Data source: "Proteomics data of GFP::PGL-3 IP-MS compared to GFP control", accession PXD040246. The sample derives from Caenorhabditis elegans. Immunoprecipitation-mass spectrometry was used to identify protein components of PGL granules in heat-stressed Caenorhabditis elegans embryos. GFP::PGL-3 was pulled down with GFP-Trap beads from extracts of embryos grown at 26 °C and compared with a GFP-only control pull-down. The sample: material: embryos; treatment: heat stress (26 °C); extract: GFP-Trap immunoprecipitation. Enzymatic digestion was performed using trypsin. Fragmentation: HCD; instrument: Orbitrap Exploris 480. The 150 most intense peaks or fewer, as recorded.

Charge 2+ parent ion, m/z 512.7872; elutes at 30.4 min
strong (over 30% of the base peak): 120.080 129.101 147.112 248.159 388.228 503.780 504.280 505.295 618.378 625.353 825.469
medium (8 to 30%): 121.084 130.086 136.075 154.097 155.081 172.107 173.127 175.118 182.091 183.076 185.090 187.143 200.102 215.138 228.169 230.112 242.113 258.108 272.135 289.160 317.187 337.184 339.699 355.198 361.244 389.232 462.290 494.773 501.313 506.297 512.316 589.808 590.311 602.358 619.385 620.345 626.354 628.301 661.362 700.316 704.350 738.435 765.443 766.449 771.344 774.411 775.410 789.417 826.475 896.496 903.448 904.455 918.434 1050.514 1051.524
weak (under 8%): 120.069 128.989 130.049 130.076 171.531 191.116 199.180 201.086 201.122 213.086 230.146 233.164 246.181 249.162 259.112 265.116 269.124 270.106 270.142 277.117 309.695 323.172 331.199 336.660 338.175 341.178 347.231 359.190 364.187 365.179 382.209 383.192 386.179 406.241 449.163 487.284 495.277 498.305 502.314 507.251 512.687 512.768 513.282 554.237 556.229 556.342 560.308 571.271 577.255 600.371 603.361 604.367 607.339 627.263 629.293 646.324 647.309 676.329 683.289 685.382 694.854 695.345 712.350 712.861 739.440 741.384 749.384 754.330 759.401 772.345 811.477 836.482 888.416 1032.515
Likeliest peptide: QASLYTLTK (prob. 0.99)
Modifications: none
Monoisotopic mass: 1023.5601 Da
Share of listed intensity explained: 34%
Ions assigned: y1-18 at 129.101; y1-17 at 130.086; imm. Y at 136.075; y1 at 147.112; a2 at 172.107; b2-18 at 182.091; b2-17 at 183.076; b2 at 200.102; y2-18 at 230.146; y2 at 248.159; y2+i at 249.162; b3-18 at 269.124; b3-17 at 270.106; y3 at 361.244; SLY internal at 364.187; b4-18 at 382.209; b4-17 at 383.192; y4 at 462.290; precursor-18^2 at 503.780; precursor-18^2+i at 504.280; y5-18 at 607.339; y5 at 625.353; y5+i at 626.354; b6-18 at 646.324; y6 at 738.435; y6+i at 739.440; b7-18 at 759.401; y7 at 825.469; y7+i at 826.475; y8 at 896.496